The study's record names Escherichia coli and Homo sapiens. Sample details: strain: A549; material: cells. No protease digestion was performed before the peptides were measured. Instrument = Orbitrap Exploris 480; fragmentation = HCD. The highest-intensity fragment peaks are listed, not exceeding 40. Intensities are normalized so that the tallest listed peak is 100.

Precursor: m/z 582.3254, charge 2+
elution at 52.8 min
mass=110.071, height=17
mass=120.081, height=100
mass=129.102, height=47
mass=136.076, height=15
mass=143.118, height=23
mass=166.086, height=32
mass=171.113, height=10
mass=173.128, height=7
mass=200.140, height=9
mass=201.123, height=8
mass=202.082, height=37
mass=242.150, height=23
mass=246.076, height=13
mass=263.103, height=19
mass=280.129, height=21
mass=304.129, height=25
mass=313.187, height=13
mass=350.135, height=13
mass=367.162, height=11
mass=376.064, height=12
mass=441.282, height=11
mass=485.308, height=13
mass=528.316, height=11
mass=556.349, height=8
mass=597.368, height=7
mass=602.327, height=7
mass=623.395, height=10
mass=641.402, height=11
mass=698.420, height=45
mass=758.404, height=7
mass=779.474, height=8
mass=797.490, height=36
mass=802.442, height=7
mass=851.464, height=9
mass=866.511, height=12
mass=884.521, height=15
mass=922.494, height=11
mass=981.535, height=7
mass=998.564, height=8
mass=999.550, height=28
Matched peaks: y1 +F (166.086), y2 +N (280.129), y3 +S (367.162), y8 (851.464), y9 +A (922.494), b3 +AGL (242.150), b4 +A (313.187), b5 +K (441.282), b6 +S (528.316), b7 +I (641.402), b8 +G (698.420), b9 +V (797.490), b10 +S (884.521), b11 +N (998.564), y2-NH3 (263.103), y3-NH3 (350.135), b9-H2O (779.474), b10-H2O (866.511), b11-NH3 (981.535), int GL-CO (143.118), int GL (171.113), int SI-CO (173.128), int AK (200.140), int SI (201.123), int SN (202.082), F immonium (120.081)
Peptide call: AGLAKSIGVSNF
Certainty: 0.99
Could also be: none close
Share of listed intensity explained: 70%; Bonds covered: 9 of 11